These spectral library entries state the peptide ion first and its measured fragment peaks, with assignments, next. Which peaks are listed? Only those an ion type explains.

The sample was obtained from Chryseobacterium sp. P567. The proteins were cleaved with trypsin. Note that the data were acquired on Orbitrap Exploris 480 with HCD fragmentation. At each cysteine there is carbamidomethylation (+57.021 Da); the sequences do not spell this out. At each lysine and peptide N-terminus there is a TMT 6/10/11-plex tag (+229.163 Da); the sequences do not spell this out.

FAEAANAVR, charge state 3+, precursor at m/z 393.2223
  112.087; 2 = imm R-NH3
  115.086; 7 = internal AA-CO
  120.081; 2 = imm F
  143.082; 3 = internal AA
  143.118; 3 = internal AV-CO
  158.092; 12 = y1-NH3
  171.113; 2 = internal AV
  175.119; 36 = y1
  186.087; 12 = internal AN
  230.170; 35 = intact tag
  257.125; 5 = internal AAN
  257.160; 8 = y2-NH3
  274.187; 15 = y2
  285.156; 3 = internal NAV
  328.198; 4 = y3-NH3
  345.225; 30 = y3
  349.244; 7 = a1
  377.239; 33 = b1
  420.281; 10 = a2
  442.241; 18 = y4-NH3
  448.276; 53 = b2
  459.267; 60 = y4
  513.278; 9 = y5-NH3
  530.304; 27 = y5
  549.323; 19 = a3
  577.318; 100 = b3
  584.313; 4 = y6-NH3
  601.341; 12 = y6
  620.360; 9 = a4
  630.344; 6 = b4-H2O
  648.355; 45 = b4
  691.398; 2 = a5
  719.392; 8 = b5
Confidence in the match: confident, 99%

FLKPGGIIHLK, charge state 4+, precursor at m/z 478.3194
  110.071; 100 = imm H
  120.081; 2 = imm F
  155.081; 1 = internal PG
  212.103; 3 = internal PGG
  223.155; 7 = internal IH-CO
  230.170; 22 = intact tag
  251.150; 7 = internal IH
  313.713; 26 = y3²⁺
  325.186; 2 = internal PGGI
  370.255; 2 = y4²⁺
  376.276; 54 = y1
  377.239; 4 = b1
  424.294; 22 = b3²⁺
  471.349; 2 = y2-H2O
  474.640; 2 = b9³⁺
  474.974; 2 = b9³⁺ isotope
  489.360; 70 = y2
  490.322; 2 = b2
  501.330; 3 = b5²⁺
  529.842; 74 = b6²⁺
  532.344; 1 = y8²⁺
  586.384; 79 = b7²⁺
  626.418; 27 = y3
  642.925; 41 = b8²⁺
  711.458; 2 = b9²⁺
  739.503; 3 = y4
  847.579; 2 = b3
  1058.675; 2 = b6
  1063.682; 2 = y8
  1171.762; 2 = b7
Confidence in the match: confident, 99%

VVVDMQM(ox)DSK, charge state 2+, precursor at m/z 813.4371
  230.170; 23 = intact tag
  301.243; 11 = a1
  329.238; 20 = b1
  376.275; 5 = y1
  400.312; 3 = a2
  428.307; 14 = b2
  463.307; 22 = y2
  499.381; 2 = a3
  527.375; 8 = b3
  578.334; 4 = y3
  614.406; 1 = a4
  642.402; 20 = b4
  661.371; 5 = y4-CH4SO
  725.370; 1 = y4
  773.441; 5 = b5
  781.435; 100 = prec-CH4SO²⁺
  789.428; 4 = y5-CH4SO
  804.428; 3 = prec-H2O²⁺
  873.503; 3 = a6
  901.498; 5 = b6
  920.468; 10 = y6-CH4SO
  1035.496; 8 = y7-CH4SO
  1099.572; 8 = b8-CH4SO
  1134.565; 8 = y8-CH4SO
  1163.558; 2 = b8
  1198.560; 2 = y8
  1233.632; 9 = y9-CH4SO
  1297.633; 2 = y9
Confidence in the match: confident, 99%

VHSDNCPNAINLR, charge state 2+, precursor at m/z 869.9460
  110.071; 32 = imm H
  175.119; 38 = y1
  212.103; 7 = internal PN
  225.098; 6 = internal HS
  228.133; 6 = internal IN
  230.170; 100 = intact tag
  271.176; 5 = y2-NH3
  283.140; 8 = internal PNA
  288.204; 6 = y2
  301.244; 61 = a1
  329.239; 92 = b1
  385.220; 9 = y3-NH3
  402.245; 13 = y3
  438.303; 13 = a2
  466.297; 41 = b2
  471.719; 19 = b6²⁺
  515.331; 11 = y4
  553.330; 12 = b3
  568.754; 7 = b8-NH3²⁺
  577.266; 38 = b8²⁺
  586.366; 10 = y5
  603.778; 5 = b9-H2O²⁺
  612.785; 39 = b9²⁺
  668.356; 45 = b4
  696.828; 11 = y12-H2O²⁺
  697.319; 7 = y12-NH3²⁺
  705.831; 31 = y12²⁺
  780.434; 6 = y7-NH3
  782.402; 11 = b5
  797.461; 34 = y7
  860.938; 22 = prec-H2O²⁺
  861.433; 33 = prec-NH3²⁺
  914.436; 14 = a6
  942.430; 26 = b6
  957.491; 14 = y8
  1054.511; 11 = y9-NH3
  1071.535; 82 = y9
  1153.525; 9 = b8
  1186.561; 28 = y10
  1196.561; 7 = a9
  1224.554; 12 = b9
  1273.593; 64 = y11
  1337.647; 11 = b10
  1393.633; 12 = y12-NH3
  1410.654; 83 = y12
  1451.688; 7 = b11
  1564.763; 11 = b12
Confidence in the match: confident, 99%

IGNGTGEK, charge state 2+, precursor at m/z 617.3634
  230.170; 100 = intact tag
  315.259; 22 = a1
  343.254; 25 = b1
  376.276; 38 = y1
  400.276; 9 = b2
  486.324; 2 = a3
  505.318; 3 = y2
  514.318; 11 = b3
  562.340; 11 = y3
  571.340; 5 = b4
  608.359; 18 = prec-H2O²⁺
  608.851; 22 = prec-NH3²⁺
  644.393; 3 = a5
  663.388; 5 = y4
  672.388; 5 = b5
  720.408; 12 = y5
  729.408; 4 = b6
  830.456; 3 = a7
  834.451; 7 = y6
  858.450; 20 = b7
  874.443; 2 = y7-NH3
  891.471; 49 = y7
Confidence in the match: confident, 99%

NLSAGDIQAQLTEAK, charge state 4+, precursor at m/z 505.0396
  172.108; 4 = internal QA-CO
  200.103; 20 = internal QA
  201.123; 7 = internal LS
  203.102; 6 = internal TE-CO
  224.160; 4 = y2²⁺
  230.170; 15 = intact tag
  231.097; 5 = internal TE
  242.150; 11 = internal IQ
  244.092; 10 = internal AGD
  286.140; 3 = internal GDI
  313.187; 4 = internal IQA
  328.161; 10 = internal QAQ
  329.183; 3 = internal LSAG
  344.213; 36 = b1
  357.176; 4 = internal DIQ
  376.276; 55 = y1
  429.302; 9 = a2
  441.245; 3 = internal IQAQ
  447.313; 73 = y2
  457.297; 40 = b2
  516.334; 3 = a3
  526.318; 28 = b3-H2O
  544.329; 38 = b3
  558.344; 8 = y3-H2O
  576.355; 50 = y3
  587.372; 3 = a4
  597.356; 3 = b4-H2O
  615.366; 17 = b4
  659.391; 4 = y4-H2O
  672.387; 12 = b5
  677.403; 46 = y4
  769.403; 4 = b6-H2O
  772.475; 6 = y5-H2O
  787.413; 100 = b6
  790.486; 18 = y5
  900.497; 17 = b7
  918.544; 4 = y6
  989.583; 5 = y7
  1028.558; 5 = b8
  1099.591; 4 = b9
Confidence in the match: confident, 99%